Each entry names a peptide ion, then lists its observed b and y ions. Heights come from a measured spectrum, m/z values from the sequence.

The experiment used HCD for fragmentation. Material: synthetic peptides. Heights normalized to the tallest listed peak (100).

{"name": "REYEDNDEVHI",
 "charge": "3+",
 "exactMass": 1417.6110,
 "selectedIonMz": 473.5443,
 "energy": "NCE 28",
 "moz": [132.1019, 269.1608, 286.1510, 306.6530, 368.2292, 449.2143, 497.2718, 578.2569, 612.2988, 693.2839, 726.3417, 807.3268, 841.3687, 922.3537],
 "i": [16, 73, 56, 5, 37, 100, 24, 57, 34, 61, 12, 11, 8, 8],
 "assignment": ["y1+", "y2+", "b2+", "y5++", "y3+", "b3+", "y4+", "b4+", "y5+", "b5+", "y6+", "b6+", "y7+", "b7+"]}

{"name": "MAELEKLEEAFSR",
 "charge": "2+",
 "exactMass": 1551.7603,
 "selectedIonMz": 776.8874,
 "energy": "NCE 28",
 "moz": [175.1190, 203.0849, 262.1510, 332.1275, 409.2194, 445.2115, 480.2565, 490.2640, 554.7853, 574.2542, 609.2991, 611.3273, 675.8486, 702.3491, 711.3672, 738.3417, 815.4332, 851.4258, 944.4758, 979.5208, 1073.5183, 1108.5634, 1144.5554, 1221.6473, 1291.6239, 1350.6899, 1378.6559],
 "i": [9, 32, 9, 75, 11, 26, 30, 13, 9, 24, 30, 41, 52, 9, 35, 68, 31, 100, 12, 88, 13, 71, 3, 27, 6, 12, 2],
 "assignment": ["y1+", "b2+", "y2+", "b3+", "y3+", "b4+", "y4+", "y8++", "y9++", "b5+", "y5+", "y10++", "y11++", "b6+", "y12++", "y6+", "b7+", "y7+", "b8+", "y8+", "b9+", "y9+", "b10+", "y10+", "b11+", "y11+", "b12+"]}

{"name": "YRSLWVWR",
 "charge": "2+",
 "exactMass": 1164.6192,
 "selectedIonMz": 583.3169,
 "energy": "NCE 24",
 "moz": [175.1190, 320.1717, 361.1983, 403.2214, 407.2037, 460.2667, 496.2610, 501.7852, 520.2878, 646.3460, 706.3671, 759.4301, 805.4355, 846.4621, 991.5148],
 "i": [100, 31, 23, 4, 7, 15, 6, 5, 5, 22, 17, 15, 62, 80, 87],
 "assignment": ["y1+", "b2+", "y2+", "b6++", "b3+", "y3+", "b7++", "y7++", "b4+", "y4+", "b5+", "y5+", "b6+", "y6+", "b7+"]}

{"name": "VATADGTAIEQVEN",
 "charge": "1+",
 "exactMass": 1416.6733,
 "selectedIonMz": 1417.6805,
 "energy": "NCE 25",
 "moz": [458.2245, 489.2303, 616.2937, 618.2729, 687.3308, 731.3570, 800.4149, 802.3941, 929.4575, 960.4633, 1057.5160, 1156.5845, 1247.5750, 1285.6271],
 "i": [9, 11, 18, 21, 73, 27, 79, 18, 60, 14, 96, 100, 11, 43],
 "assignment": ["b5+", "y4+", "b7+", "y5+", "b8+", "y6+", "b9+", "y7+", "b10+", "y9+", "b11+", "b12+", "y12+", "b13+"]}

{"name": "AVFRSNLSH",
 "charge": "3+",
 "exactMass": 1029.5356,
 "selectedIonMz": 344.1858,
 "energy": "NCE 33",
 "moz": [156.0768, 171.1128, 243.1088, 430.7223, 480.2565, 557.2678, 675.3573],
 "i": [100, 5, 16, 11, 1, 2, 4],
 "assignment": ["y1+", "b2+", "y2+", "y7++", "y8++", "y5+", "b6+"]}

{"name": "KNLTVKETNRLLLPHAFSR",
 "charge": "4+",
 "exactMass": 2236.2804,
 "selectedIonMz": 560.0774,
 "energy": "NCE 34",
 "moz": [175.1190, 262.1510, 309.1613, 357.6877, 409.2194, 475.6089, 480.2565, 508.6471, 540.9980, 561.3214, 594.3442, 617.3154, 628.0268, 665.7214, 703.7358, 705.9250, 712.9097, 714.3682, 762.4670, 777.4310, 841.4785, 891.0127, 941.5365],
 "i": [92, 11, 19, 51, 30, 7, 100, 11, 9, 35, 10, 56, 50, 29, 33, 19, 14, 65, 46, 62, 62, 23, 39],
 "assignment": ["y1+", "y2+", "y5++", "y6++", "y3+", "y12+++", "y4+", "b13+++", "b14+++", "y14+++", "y15+++", "y5+", "y16+++", "y17+++", "y18+++", "b12++", "y12++", "y6+", "b13++", "y13++", "y14++", "y15++", "y16++"]}